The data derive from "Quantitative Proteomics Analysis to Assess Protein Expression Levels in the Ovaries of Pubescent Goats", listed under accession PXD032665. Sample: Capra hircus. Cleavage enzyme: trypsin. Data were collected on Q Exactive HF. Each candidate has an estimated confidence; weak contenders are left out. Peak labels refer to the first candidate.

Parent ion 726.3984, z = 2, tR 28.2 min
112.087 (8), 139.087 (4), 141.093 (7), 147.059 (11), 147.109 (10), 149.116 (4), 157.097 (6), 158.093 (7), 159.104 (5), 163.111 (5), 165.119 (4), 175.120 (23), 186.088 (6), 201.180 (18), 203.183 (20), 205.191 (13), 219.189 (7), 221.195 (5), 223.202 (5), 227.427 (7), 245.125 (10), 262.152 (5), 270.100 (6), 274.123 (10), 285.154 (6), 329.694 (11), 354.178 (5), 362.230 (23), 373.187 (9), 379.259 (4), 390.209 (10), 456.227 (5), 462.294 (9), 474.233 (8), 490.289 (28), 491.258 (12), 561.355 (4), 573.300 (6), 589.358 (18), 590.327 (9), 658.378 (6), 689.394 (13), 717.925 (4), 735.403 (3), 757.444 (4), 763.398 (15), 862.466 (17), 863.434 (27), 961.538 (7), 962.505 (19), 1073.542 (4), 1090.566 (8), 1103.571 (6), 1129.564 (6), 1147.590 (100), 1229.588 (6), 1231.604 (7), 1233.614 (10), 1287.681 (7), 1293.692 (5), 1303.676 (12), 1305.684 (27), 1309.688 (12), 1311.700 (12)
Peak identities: 175.12 is y1 | 262.15 is y2 | 390.21 is y4 | 491.26 is y5 | 590.33 is y6 | 689.39 is y7 | 863.43 is y8 | 962.51 is y9 | 1090.57 is y10 | 362.23 is b1 | 490.29 is b2 | 589.36 is b3 | 763.40 is b4 | 862.47 is b5 | 961.54 is b6 | 158.09 is y1-NH3 | 245.13 is y2-NH3 | 373.19 is y4-NH3 | 474.23 is y5-NH3 | 573.30 is y6-NH3 | 1073.54 is y10-NH3 | 462.29 is a2 | 274.12 is int(VC[Propionamide]) | 112.09 is immonium R-NH3
Peptide call: [iTRAQ8plex]-GQVC[Propionamide]VVTGASR [90%]
Modifications: an iTRAQ 8-plex tag on the N-terminus and propionamide on C4
Error: -3.2 ppm
Bonds covered: 9 of 10
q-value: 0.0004
Source protein: Dehydrogenase/reductase 1 (DHRS1, A0A452DXW0)
Protein's organism: Capra hircus
Stretches of unproven order: G8-A9